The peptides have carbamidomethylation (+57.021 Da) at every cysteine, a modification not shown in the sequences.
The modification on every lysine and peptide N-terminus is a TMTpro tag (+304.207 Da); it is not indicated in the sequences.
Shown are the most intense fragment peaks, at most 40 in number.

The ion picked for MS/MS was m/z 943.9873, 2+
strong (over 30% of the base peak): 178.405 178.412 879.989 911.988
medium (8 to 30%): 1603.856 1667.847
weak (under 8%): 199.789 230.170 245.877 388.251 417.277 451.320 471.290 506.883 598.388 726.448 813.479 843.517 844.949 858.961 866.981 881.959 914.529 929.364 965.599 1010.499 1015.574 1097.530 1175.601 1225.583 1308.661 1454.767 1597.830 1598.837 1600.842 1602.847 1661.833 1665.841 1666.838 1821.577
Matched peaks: 451.320 y1; 598.388 y2; 726.448 y3; 813.479 y4; 911.988 p-CH4SO^2+; 914.529 y5; 1010.499 b6-CH4SO; 1015.574 y6; 1097.530 b7-CH4SO; 1175.601 y7; 1225.583 b8-CH4SO
Peptide candidates:
- M(ox)M(ox)LCTTSQFK: fairly confident, 90%
Formula: C68[13C]14H137N15[15N]4O24S3
Theoretical neutral mass: 1885.9597 Da
Precursor mass error: +0.2 ppm
Backbone bonds with an ion: 7 of 9
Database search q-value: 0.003
From protein: CWF19-like protein 1 (CWF19L1, Q69YN2)
Residues whose order the peaks leave open: M1-L3

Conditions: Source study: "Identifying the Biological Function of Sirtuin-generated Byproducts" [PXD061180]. The sample was obtained from Homo sapiens. The enzyme used for digestion was trypsin. Mass spectrometer: Orbitrap Fusion Lumos. Fragmentation method: HCD.